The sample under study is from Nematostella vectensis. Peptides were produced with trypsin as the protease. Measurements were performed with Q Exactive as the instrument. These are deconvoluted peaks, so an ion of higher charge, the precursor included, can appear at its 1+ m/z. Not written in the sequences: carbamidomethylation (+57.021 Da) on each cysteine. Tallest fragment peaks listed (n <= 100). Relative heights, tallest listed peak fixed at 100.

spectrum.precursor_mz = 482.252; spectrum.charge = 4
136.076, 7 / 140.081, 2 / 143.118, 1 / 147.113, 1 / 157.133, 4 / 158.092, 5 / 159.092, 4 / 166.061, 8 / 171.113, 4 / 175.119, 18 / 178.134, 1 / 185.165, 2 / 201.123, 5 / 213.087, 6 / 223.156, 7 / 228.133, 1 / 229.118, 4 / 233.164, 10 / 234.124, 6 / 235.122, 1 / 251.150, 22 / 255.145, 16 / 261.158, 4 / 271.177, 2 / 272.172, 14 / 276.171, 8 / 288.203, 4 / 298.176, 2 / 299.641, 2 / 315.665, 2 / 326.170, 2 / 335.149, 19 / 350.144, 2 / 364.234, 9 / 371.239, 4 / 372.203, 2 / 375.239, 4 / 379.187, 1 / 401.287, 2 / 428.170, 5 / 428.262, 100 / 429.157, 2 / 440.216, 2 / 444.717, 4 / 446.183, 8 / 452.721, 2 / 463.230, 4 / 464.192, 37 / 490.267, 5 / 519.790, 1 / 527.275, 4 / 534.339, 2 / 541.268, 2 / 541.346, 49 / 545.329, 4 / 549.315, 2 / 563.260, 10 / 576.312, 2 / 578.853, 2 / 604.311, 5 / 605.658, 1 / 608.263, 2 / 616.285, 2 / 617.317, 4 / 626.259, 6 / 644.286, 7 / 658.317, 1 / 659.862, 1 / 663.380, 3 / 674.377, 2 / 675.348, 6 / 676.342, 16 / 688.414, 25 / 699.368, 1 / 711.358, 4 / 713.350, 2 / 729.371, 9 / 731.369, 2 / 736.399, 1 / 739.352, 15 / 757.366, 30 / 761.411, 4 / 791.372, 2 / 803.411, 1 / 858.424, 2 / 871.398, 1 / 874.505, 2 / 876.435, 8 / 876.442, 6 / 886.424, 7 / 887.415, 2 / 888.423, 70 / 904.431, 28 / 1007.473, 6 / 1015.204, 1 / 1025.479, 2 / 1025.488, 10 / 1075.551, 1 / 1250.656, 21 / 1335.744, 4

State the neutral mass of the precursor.
1924.979 Da, where the mass equals 4 times (m/z − 1.00728).

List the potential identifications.
FKVDNAILHPDIVECR
Probability: 0.99

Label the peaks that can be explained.
158.092: y(1)-NH3
175.119: y(1)
276.171: b(2)
326.170: internal PDI
335.149: y(2)
350.144: internal HPD
364.234: internal ILH
375.239: b(3)
444.717: y(7)(2+)
446.183: y(3)-H2O
463.230: internal LHPD
464.192: y(3)
490.267: b(4)
519.790: b(9)(2+)
563.260: y(4)
576.312: a(5)
604.311: b(5)
617.317: b(11)-NH3(2+)
658.317: b(6)-NH3
675.348: b(6)
676.342: y(5)
791.372: y(6)
871.398: y(7)-NH3
876.442: b(15)(2+)
888.423: y(7)
1007.473: y(8)-H2O
1025.479: y(8)
1250.656: b(11)

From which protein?
Xaa-Pro dipeptidase (NEMVEDRAFT_v1g236342, A7RHF5), residues 169 to 184.

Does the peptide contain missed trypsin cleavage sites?
Yes, 1: after K2.

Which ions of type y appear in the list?
y1, y2, y3, y4, y5, y6, y7 and y8.